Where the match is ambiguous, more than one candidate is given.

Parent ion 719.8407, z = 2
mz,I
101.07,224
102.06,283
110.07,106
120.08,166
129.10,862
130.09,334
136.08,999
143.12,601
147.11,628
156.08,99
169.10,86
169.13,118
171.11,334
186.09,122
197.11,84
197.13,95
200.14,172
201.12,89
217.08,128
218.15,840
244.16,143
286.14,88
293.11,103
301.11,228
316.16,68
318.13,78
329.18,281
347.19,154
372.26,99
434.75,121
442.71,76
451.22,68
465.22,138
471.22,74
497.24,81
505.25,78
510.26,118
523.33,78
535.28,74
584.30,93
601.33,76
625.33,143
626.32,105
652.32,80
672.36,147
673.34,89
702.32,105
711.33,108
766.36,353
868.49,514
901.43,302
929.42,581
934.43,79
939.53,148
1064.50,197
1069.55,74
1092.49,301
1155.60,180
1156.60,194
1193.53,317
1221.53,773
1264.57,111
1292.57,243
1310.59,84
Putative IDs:
1. GRYQFNYYEAK (prob. 99%)
Modifications: none | Formula: C67H91N17O19 | Monoisotopic mass: 1437.6677 Da | Mass error: -0.6 ppm | Explained intensity: 65% | Backbone bonds with an ion: 7 of 10 | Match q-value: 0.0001 | Protein's organism: Homo sapiens | Observed mass: 1437.667 Da
Peaks accounted for: 101.07 = imm(Q), 102.06 = imm(E), 120.08 = imm(F), 129.10 = y_1-H2O, 130.09 = y_1-NH3, 136.08 = imm(Y), 147.11 = y_1, 197.11 = b_2-NH3, 200.14 = y_2-H2O, 201.12 = y_2-NH3, 218.15 = y_2, 293.11 = internal YE, 329.18 = y_3-H2O, 347.19 = y_3, 465.22 = b_7(2+), 505.25 = b_4, 510.26 = y_4, 652.32 = b_5, 711.33 = prec-NH3(2+), 766.36 = b_6, 901.43 = a_7, 929.42 = b_7, 934.43 = y_7, 1064.50 = a_8, 1092.49 = b_8, 1193.53 = a_9, 1221.53 = b_9, 1264.57 = a_10, 1292.57 = b_10

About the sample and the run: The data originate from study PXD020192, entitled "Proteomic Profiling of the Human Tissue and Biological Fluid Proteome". The sample under study is from Homo sapiens. Conditions of this sample: material: medulla oblongata; clinical group: normal. Digestion was done with trypsin. Fragmentation was carried out by HCD, with Q Exactive HF as the instrument.